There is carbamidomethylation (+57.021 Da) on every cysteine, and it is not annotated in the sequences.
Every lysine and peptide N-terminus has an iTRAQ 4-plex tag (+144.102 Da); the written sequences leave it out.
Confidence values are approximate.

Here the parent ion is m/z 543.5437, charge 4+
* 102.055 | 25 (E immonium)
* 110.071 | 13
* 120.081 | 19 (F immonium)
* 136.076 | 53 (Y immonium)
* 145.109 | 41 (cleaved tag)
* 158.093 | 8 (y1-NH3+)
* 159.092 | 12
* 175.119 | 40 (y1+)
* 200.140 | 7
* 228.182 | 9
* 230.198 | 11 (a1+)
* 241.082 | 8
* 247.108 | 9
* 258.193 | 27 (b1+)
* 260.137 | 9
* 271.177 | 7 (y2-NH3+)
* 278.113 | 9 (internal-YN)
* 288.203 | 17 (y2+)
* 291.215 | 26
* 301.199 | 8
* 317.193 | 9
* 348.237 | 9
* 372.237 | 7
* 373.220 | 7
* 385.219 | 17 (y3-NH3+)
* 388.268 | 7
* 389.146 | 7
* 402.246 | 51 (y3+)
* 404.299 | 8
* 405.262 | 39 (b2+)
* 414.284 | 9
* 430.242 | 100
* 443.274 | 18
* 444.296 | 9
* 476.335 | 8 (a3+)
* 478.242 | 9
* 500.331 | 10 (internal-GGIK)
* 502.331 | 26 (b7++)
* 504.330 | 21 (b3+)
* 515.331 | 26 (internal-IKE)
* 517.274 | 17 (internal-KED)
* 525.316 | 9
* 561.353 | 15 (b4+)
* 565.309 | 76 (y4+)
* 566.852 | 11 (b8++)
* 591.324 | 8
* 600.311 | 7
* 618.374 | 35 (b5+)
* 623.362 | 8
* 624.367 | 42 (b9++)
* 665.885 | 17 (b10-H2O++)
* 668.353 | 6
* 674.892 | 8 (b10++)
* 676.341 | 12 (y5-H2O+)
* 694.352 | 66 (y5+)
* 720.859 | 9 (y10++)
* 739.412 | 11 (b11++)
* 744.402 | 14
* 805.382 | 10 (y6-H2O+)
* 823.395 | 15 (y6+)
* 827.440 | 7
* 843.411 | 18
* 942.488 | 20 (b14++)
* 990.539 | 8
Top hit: IFVGGIKEDTEEYNLR
Probability: 0.99
Modifications: only the fixed ones
Formula: C92[13C]6H155N23[15N]2O30
Measured neutral mass: 2170.146 Da
Residues whose order the peaks leave open: none

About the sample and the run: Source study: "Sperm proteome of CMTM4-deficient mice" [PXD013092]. Species sampled: Mus musculus. Experimental condition: material: sperm; itraq mix: Cmtm4 knockout and wild type. Digestion of the proteins employed trypsin. Instrument of acquisition: Q Exactive.